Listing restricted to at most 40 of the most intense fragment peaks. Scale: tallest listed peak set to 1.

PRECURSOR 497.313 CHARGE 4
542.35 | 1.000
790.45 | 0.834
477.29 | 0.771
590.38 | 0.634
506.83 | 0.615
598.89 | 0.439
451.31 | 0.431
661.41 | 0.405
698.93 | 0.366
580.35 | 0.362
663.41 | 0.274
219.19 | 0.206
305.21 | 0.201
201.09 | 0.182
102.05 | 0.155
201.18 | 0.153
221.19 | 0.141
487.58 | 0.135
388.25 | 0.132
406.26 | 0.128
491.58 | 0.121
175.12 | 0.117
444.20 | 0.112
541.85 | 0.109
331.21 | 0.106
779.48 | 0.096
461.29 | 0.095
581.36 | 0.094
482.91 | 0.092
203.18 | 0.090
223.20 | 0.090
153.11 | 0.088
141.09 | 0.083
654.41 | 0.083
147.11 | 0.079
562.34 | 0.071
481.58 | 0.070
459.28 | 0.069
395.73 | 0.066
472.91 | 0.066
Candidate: (itraq8)-TALAEIAK(itraq8)EK(itraq8) - 99%
PTMs: an iTRAQ 8-plex tag on the N-terminus, an iTRAQ 8-plex tag on K8 and an iTRAQ 8-plex tag on K10
Calculated monoisotopic mass: 1985.2289 Da
Cleavages seen: 9 of 9
Order not fixed by the main ion series: none
Fragment ions:
* 102.05 = immonium E
* 201.09 = internal AE
* 305.21 = tag ion
* 406.26 = b1
* 451.31 = y1
* 459.28 = b2-H2O
* 477.29 = b2
* 506.83 = y3^2+
* 542.35 = y4^2+
* 580.35 = y2
* 581.36 = y2 M+1
* 590.38 = b3
* 598.89 = y5^2+
* 654.41 = y6-H2O^2+
* 661.41 = b4
* 663.41 = y6^2+
* 698.93 = y7^2+
* 790.45 = b5

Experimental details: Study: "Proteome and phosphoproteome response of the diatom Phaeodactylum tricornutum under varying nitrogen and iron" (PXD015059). The sample derives from Phaeodactylum tricornutum. Experimental condition: material: cells; fraction: fraction 4. Instrument = LTQ Orbitrap Velos.